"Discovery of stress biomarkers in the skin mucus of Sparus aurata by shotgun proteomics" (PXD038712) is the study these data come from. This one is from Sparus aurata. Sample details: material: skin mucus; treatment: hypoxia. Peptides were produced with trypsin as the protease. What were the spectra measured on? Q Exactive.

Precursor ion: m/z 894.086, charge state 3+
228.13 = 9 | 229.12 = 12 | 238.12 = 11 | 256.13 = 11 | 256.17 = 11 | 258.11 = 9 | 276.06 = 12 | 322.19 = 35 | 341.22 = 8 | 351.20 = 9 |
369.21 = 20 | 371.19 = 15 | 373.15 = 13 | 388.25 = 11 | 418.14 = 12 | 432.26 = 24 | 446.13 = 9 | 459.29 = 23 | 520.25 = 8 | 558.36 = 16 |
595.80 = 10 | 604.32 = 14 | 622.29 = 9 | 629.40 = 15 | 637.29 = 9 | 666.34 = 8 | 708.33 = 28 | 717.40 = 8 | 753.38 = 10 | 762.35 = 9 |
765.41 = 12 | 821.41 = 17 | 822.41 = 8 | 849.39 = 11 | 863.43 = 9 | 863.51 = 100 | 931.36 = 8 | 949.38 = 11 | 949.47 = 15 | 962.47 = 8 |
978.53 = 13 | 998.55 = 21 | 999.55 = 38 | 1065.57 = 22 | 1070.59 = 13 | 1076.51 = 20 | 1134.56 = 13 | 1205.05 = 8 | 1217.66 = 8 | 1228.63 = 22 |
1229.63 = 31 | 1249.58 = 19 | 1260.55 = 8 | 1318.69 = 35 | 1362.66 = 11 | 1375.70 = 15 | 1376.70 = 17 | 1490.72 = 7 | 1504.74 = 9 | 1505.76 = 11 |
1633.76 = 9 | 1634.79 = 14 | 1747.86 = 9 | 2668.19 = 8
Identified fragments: 228.13 [int VAG], 256.17 [b3], 371.19 [b4], 388.25 [y4], 432.26 [y9²⁺], 459.29 [y5], 558.36 [y6], 629.40 [y7], 863.51 [y9], 978.53 [y10], 1065.57 [y11], 1228.63 [y12], 1229.63 [y12+i], 1375.70 [y13], 1376.70 [y13+i], 1504.74 [y14], 1505.76 [y14+i]
ID: AALDC[Carbamidomethyl]STSQLEEFYSDPHAVAGALK 99%
Modifications: carbamidomethylation on C5 | Calculated monoisotopic mass: 2679.2486 Da | Explained intensity: 37% | Bonds covered: 12 of 24 | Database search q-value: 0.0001